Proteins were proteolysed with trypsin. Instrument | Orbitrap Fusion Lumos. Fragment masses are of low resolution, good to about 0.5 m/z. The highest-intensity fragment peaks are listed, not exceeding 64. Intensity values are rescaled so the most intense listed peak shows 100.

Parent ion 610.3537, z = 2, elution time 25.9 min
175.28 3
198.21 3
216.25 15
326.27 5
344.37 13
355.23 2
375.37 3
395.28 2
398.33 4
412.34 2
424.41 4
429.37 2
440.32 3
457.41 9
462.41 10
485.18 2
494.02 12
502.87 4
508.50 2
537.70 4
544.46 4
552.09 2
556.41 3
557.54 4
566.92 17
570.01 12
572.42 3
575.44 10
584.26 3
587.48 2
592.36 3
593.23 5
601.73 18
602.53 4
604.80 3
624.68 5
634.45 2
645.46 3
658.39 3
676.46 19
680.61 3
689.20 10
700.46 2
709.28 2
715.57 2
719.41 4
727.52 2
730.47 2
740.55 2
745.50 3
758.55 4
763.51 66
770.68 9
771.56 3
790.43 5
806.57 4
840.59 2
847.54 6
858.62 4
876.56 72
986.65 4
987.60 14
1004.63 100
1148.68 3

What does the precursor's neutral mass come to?
By the relation M = (m/z − 1.00728) × 2, M is 1218.693 Da.

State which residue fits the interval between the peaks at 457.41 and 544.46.
The residue mass of serine (S) is 87.03, which matches the gap of 87.05.

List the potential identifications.
SKQLSTLSSIR
Reliability: 99%
Alternatives: none

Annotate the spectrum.
y1 175.28
b2-H2O 198.21
b2 216.25
b3-H2O 326.27
b3 344.37
y3 375.37
a4 429.37
b4-NH3 440.32
b4 457.41
y4 462.41
y9-H2O++ 494.02
y9++ 502.87
b5 544.46
y10++ 566.92
y5 575.44
p-H2O++ 601.73
b6 645.46
y6-H2O 658.39
y6 676.46
b7-H2O 740.55
y7-H2O 745.50
b7 758.55
y7 763.51
y8-H2O 858.62
y8 876.56
y9-H2O 986.65
y9-NH3 987.60
y9 1004.63

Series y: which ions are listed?
y1, y3, y4, y5, y6, y7, y8, y9 and y10.